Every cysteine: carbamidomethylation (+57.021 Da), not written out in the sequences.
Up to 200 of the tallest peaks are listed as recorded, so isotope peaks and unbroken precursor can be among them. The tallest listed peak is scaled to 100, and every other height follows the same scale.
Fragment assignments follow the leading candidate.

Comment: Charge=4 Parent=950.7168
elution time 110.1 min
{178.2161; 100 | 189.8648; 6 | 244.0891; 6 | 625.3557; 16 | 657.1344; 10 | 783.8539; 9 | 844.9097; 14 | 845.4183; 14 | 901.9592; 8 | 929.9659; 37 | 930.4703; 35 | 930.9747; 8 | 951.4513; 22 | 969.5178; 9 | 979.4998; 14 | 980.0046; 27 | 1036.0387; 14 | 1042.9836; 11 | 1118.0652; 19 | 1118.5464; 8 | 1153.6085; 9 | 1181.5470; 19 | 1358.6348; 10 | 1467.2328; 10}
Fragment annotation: y4 = 625.3557, y13++ = 844.9097, y13++ M+1 = 845.4183, y15++ = 929.9659, y15++ M+1 = 930.4703, y15++ M+2 = 930.9747, y7 = 969.5178, y16++ = 979.4998, y16++ M+1 = 980.0046, y17++ = 1036.0387
Proposed peptides: {"FQSSAVM[+15.9949]ALQEASEAYLVGLFEDTNLCAIHAK[+114.0429]R": "60%"}

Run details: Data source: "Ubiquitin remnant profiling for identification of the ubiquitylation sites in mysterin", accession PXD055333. Organism(s): Homo sapiens. Conditions of this sample: strain: HEK293T; material: cells; genotype: mysterin RING finger mutant (H4014N) overexpression; extract: K-ε-GG ubiquitin remnant peptide enrichment. Protein digestion was performed with trypsin. Setup: Orbitrap Fusion Lumos, HCD.